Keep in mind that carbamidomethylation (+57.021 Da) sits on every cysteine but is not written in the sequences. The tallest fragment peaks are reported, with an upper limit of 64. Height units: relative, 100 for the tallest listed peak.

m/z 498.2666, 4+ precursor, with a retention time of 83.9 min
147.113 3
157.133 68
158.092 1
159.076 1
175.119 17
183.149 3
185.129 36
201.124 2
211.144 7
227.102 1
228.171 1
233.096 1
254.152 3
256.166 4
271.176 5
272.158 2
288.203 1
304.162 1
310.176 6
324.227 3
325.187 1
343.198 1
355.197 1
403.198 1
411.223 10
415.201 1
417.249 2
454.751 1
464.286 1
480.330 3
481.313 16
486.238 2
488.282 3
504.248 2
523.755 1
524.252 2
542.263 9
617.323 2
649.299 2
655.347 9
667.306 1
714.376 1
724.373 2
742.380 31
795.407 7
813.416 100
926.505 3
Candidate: KTFAYTNHTVLPEALER (fairly high)
Monoisotopic mass: 1989.0320 Da; Matched intensity: 8%; Backbone bonds with an ion: 6 of 16; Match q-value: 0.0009; Taxon: Rattus norvegicus; Residues whose order the peaks leave open: K1-L11
Annotation:
147.113 3 n/a
157.133 68 n/a
158.092 1 y1-NH3
159.076 1 n/a
175.119 17 y1
183.149 3 n/a
185.129 36 n/a
201.124 2 n/a
211.144 7 n/a
227.102 1 n/a
228.171 1 n/a
233.096 1 n/a
254.152 3 n/a
256.166 4 n/a
271.176 5 n/a
272.158 2 n/a
288.203 1 n/a
304.162 1 y2
310.176 6 n/a
324.227 3 n/a
325.187 1 n/a
343.198 1 n/a
355.197 1 n/a
403.198 1 n/a
411.223 10 n/a
415.201 1 n/a
417.249 2 y3
454.751 1 n/a
464.286 1 n/a
480.330 3 n/a
481.313 16 n/a
486.238 2 n/a
488.282 3 y4
504.248 2 n/a
523.755 1 b9-H2O^2
524.252 2 b9-NH3^2
542.263 9 n/a
617.323 2 y5
649.299 2 n/a
655.347 9 n/a
667.306 1 n/a
714.376 1 y6
724.373 2 n/a
742.380 31 n/a
795.407 7 n/a
813.416 100 n/a
926.505 3 n/a

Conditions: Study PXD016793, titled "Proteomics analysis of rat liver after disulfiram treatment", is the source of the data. Derived from Rattus norvegicus. The sample: strain: Sprague-Dawley; material: liver; treatment: disulfiram; dose: 100 mg/kg body weight; medium: standard diet; time: 12 weeks. enzyme=trypsin. Data were collected with HCD fragmentation on Q Exactive.